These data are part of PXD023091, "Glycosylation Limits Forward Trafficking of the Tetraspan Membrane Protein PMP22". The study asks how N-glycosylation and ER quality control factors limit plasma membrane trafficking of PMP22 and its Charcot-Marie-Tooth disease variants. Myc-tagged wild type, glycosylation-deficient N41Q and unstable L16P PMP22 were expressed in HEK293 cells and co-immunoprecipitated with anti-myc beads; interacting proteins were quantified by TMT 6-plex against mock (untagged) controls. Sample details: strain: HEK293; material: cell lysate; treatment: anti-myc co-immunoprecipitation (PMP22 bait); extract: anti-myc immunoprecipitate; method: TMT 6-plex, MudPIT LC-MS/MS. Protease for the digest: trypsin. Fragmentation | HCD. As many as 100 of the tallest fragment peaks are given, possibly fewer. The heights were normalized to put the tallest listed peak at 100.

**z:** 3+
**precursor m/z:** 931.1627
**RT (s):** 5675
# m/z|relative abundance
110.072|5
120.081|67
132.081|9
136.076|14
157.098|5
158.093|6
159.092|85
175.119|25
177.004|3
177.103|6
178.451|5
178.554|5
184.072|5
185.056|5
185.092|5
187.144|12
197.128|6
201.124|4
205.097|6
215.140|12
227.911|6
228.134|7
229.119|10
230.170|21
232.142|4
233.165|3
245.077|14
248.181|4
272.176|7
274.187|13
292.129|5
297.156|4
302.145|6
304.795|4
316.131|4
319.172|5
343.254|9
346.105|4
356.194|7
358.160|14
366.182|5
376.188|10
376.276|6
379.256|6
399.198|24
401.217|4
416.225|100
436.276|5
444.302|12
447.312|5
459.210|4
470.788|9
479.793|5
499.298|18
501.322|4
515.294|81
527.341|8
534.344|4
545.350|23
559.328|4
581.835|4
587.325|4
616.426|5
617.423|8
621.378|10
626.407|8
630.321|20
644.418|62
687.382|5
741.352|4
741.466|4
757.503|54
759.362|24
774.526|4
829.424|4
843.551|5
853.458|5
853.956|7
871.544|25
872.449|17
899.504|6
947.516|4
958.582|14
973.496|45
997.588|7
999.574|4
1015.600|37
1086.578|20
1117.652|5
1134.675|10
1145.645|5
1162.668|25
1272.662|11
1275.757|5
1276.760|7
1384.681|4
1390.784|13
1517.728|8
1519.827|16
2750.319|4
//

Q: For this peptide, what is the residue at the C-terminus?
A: That is arginine (R).

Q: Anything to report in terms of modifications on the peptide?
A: Yes: a TMT 6/10/11-plex tag on the N-terminus.

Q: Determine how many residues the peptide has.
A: Peptide length = 23 residues.

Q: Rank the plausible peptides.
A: [TMT6plex]-LTTVLNSGFLDEWLTLEDVPSGR
Reliability: 99%
Alternatives: none

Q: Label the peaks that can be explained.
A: 120.081 = Imm-F; 157.098 = int PS-28; 158.093 = y1-17; 159.092 = Imm-W; 175.119 = y1; 177.103 = int GF-28; 185.092 = int PS; 187.144 = int LT-28; 197.128 = int VP; 201.124 = int TV; 205.097 = int GF; 215.140 = int LT; 228.134 = int LN; 229.119 = int LD; 230.170 = cleaved tag; 232.142 = y2; 245.077 = int DE; 292.129 = int SGF; 302.145 = y3-17; 316.131 = int EW; 319.172 = y3; 343.254 = b1; 358.160 = int LDE; 376.188 = int FLD; 399.198 = y4-17; 401.217 = int WLT; 416.225 = y4; 444.302 = b2; 459.210 = int TLED; 515.294 = y5; 527.341 = b3-18; 545.350 = b3; 616.426 = a4; 626.407 = b4-18; 630.321 = y6; 644.418 = b4; 741.352 = y7-18; 757.503 = b5; 759.362 = y7; 843.551 = a6; 871.544 = b6; 872.449 = y8; 958.582 = b7; 973.496 = y9; 997.588 = b8-18; 1015.600 = b8; 1086.578 = y10; 1134.675 = a9; 1145.645 = b9-17; 1162.668 = b9; 1272.662 = y11; 1275.757 = b10; 1276.760 = b10 13C; 1384.681 = y12-17; 1390.784 = b11; 1519.827 = b12

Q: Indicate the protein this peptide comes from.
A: Extended synaptotagmin-1 (ESYT1, Q9BSJ8), residues 738 to 760.

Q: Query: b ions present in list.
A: b1, b2, b3, b4, b5, b6, b7, b8, b9, b10, b11 and b12.